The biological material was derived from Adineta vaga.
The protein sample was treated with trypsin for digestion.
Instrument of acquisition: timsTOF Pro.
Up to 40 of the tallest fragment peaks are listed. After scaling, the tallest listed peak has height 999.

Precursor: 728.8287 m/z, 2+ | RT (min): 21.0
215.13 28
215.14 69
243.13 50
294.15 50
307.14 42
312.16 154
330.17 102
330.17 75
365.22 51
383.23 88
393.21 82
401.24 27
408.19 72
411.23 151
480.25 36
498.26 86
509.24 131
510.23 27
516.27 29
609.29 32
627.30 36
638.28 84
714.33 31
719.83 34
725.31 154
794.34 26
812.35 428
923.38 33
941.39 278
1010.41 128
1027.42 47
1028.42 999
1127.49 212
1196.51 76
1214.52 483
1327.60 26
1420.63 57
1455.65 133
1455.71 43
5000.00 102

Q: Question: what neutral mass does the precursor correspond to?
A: With 1.00728 as the proton mass, (m/z − 1.00728) × 2 = 1455.643 Da.

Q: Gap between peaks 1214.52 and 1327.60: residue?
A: Here the gap is 113.08, a match for leucine or isoleucine (L/I) with its residue mass of 113.08.

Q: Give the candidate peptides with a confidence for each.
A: EISVSESSETTC(cam)K
Est. probability: 99%

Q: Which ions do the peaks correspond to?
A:
m/z 215.14: a2
m/z 243.13: b2
m/z 307.14: y2
m/z 312.16: b3-H2O
m/z 330.17: b3
m/z 408.19: y3
m/z 411.23: b4-H2O
m/z 498.26: b5-H2O
m/z 509.24: y4
m/z 516.27: b5
m/z 627.30: b6-H2O
m/z 638.28: y5
m/z 714.33: b7-H2O
m/z 719.83: precursor-H2O++
m/z 725.31: y6
m/z 794.34: y7-H2O
m/z 812.35: y7
m/z 923.38: y8-H2O
m/z 941.39: y8
m/z 1010.41: y9-H2O
m/z 1028.42: y9
m/z 1127.49: y10
m/z 1196.51: y11-H2O
m/z 1214.52: y11
m/z 1327.60: y12

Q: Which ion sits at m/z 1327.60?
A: mz=1327.60; ion=y12; description=the last 12 residues (ISVSESSETTCK), charge 1+

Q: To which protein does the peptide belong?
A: Uncharacterized protein (EDS130_LOCUS531, A0A813MSP5, Adineta ricciae), residues 130 to 142 (not unique: other genes encoding it, 2).

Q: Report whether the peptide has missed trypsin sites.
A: Missed sites: 0.